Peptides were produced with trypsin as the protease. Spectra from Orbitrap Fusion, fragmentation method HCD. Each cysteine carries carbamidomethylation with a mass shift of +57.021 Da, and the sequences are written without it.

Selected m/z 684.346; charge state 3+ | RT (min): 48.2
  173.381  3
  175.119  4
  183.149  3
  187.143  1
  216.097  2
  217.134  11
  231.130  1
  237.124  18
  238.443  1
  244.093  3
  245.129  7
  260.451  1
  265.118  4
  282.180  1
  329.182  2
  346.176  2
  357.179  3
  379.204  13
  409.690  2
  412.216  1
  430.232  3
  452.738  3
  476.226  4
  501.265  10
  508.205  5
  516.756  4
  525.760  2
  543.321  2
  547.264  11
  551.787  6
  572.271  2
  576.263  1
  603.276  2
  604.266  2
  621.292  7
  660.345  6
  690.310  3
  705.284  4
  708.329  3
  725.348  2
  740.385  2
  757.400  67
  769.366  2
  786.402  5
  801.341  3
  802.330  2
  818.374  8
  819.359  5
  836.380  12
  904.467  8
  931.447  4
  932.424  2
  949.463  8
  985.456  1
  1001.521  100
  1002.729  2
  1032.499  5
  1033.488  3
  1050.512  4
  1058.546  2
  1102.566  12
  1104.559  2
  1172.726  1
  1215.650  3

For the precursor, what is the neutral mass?
2050.016 Da, which is the difference m/z − 1.00728 multiplied by 3.

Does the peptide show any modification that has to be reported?
No, nothing to report.

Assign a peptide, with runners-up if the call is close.
* TYNELSQITPFPIAWDR | confident, 99%

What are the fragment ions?
175.119 is y1, 476.226 is y3, 547.264 is y4, 660.345 is y5, 757.400 is y6, 379.204 is y6++, 904.467 is y7, 452.738 is y7++, 1001.521 is y8, 501.265 is y8++, 1102.566 is y9, 551.787 is y9++, 1215.650 is y10, 265.118 is b2, 508.205 is b4, 621.292 is b5, 836.380 is b7, 949.463 is b8, 1050.512 is b9, 603.276 is b5-H2O, 604.266 is b5-NH3, 690.310 is b6-H2O, 818.374 is b7-H2O, 819.359 is b7-NH3, 931.447 is b8-H2O, 1032.499 is b9-H2O, 1033.488 is b9-NH3, 237.124 is a2, 216.097 is internal SQ, 217.134 is internal PF-CO, 244.093 is internal NE, 245.129 is internal PF, 282.180 is internal PIA, 329.182 is internal LSQ, 346.176 is internal TPF, 357.179 is internal NEL, 430.232 is internal SQIT

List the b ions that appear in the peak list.
b2, b4, b5, b7, b8 and b9.

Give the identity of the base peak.
At m/z 1001.521: y8, corresponding to the last 8 residues (PFPIAWDR), charge 1+.

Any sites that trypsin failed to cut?
Zero missed sites.

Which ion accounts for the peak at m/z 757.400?
The ion y6 accounts for m/z 757.400: the last 6 residues (PIAWDR), charge 1+.